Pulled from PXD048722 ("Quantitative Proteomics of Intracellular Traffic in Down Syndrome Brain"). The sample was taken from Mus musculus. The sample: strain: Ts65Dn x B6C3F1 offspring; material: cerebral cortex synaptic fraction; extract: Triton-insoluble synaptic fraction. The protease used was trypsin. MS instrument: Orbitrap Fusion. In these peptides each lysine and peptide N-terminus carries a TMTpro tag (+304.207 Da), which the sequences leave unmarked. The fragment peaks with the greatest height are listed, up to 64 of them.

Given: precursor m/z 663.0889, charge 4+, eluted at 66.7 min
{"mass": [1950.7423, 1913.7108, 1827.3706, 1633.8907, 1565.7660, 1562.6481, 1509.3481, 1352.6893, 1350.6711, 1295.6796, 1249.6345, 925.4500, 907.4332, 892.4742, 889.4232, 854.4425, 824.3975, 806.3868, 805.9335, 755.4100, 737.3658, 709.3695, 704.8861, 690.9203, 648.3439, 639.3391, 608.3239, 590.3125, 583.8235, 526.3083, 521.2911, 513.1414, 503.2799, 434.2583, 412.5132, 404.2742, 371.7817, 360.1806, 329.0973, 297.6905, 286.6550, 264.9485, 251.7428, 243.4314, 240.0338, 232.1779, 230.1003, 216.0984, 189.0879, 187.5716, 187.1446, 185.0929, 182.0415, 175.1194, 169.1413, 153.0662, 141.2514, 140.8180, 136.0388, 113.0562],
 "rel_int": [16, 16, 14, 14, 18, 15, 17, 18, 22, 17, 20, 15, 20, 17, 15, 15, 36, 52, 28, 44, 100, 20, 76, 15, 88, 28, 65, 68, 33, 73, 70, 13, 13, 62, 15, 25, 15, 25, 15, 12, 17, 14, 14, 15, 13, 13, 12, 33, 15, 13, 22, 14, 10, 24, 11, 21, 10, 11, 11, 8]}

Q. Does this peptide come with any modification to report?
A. No modifications to list.

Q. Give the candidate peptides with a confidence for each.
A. ESSESTNTTIEDEDTKVR (99%)

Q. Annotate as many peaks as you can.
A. 175.1194 = y1; 404.2742 = y4(2+); 526.3083 = y6(2+); 583.8235 = y7(2+); 1295.6796 = y8; 648.3439 = y8(2+); 704.8861 = y9(2+); 755.4100 = y10(2+); 805.9335 = y11(2+); 434.2583 = b1; 521.2911 = b2; 608.3239 = b3; 737.3658 = b4; 824.3975 = b5; 925.4500 = b6; 639.3391 = y8-18(2+); 854.4425 = y12-17(2+); 503.2799 = b2-18; 590.3125 = b3-18; 806.3868 = b5-18; 907.4332 = b6-18; 709.3695 = a4; 189.0879 = int ST; 216.0984 = int TN